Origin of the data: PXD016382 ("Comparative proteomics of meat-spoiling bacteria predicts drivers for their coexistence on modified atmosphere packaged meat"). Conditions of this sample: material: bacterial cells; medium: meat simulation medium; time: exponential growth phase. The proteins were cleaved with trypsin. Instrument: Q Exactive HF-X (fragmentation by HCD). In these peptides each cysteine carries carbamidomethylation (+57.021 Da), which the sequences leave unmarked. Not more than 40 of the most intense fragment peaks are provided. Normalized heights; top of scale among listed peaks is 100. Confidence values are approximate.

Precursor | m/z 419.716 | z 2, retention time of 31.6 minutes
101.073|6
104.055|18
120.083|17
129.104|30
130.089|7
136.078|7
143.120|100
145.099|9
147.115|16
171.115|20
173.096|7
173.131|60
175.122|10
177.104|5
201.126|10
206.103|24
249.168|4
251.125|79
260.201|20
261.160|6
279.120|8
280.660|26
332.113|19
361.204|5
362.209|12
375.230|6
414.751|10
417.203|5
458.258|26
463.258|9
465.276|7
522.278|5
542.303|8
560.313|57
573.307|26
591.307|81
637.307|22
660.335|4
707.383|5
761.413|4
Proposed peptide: MFPTTNK (0.99)
Formula: C37H59N9O11S; Calculated monoisotopic mass: 837.4055 Da; Bond coverage: 6 of 6; Measured neutral mass: 837.417 Da; Residues the ladder does not order: none
Labelled peaks:
147.115 → y(1)
261.160 → y(2)
362.209 → y(3)
463.258 → y(4)
560.313 → y(5)
280.660 → y(5)(2+)
707.383 → y(6)
279.120 → b(2)
129.104 → y(1)-18
130.089 → y(1)-17
542.303 → y(5)-18
251.125 → a(2)
104.055 → Imm-M
120.083 → Imm-F